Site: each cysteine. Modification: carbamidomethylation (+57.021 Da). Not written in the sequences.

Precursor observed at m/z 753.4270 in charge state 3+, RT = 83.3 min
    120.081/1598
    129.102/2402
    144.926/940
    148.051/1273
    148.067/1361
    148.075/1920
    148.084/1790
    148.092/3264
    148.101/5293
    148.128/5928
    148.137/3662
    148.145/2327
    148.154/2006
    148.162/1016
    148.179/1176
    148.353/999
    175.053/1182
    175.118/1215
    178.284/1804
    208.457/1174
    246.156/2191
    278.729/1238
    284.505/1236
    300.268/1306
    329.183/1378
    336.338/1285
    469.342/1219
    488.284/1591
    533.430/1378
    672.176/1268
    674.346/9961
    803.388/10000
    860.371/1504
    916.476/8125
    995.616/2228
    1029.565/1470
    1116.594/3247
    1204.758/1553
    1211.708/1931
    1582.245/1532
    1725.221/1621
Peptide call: LSKPELLTLFSILEGELEAR, 90%
Formula: C103H172N24O32
Monoisotopic mass: 2257.2569 Da
Precursor mass error: +1.0 ppm
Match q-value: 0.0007
From protein: CTTNBP2 N-terminal-like protein (CTTNBP2NL, Q9P2B4)
Residues: 6-25
Taxon: Homo sapiens
Measured neutral mass: 2257.259 Da
Order not fixed by the main ion series: L1-L9, G15-E16, L17-E18
Assignments:
* 120.081 = imm F
* 175.118 = y1
* 246.156 = y2
* 488.284 = y4
* 674.346 = y6
* 803.388 = y7
* 916.476 = y8
* 995.616 = b9
* 1029.565 = y9
* 1116.594 = y10
* 1211.708 = b11-H2O

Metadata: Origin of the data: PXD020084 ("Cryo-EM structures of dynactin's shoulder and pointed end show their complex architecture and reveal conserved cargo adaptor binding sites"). Organism: Homo sapiens. Sample conditions: run type: fraction series; material: purified dynactin complex from brain; treatment: BS3 crosslinking; dose: 1.5 mM BS3; time: 2 hours crosslinking at 4 °C; extract: peptide size exclusion crosslink enrichment; fraction: SEC fraction 9. The proteins had been digested by trypsin. For these measurements the instrument was Orbitrap Fusion Lumos.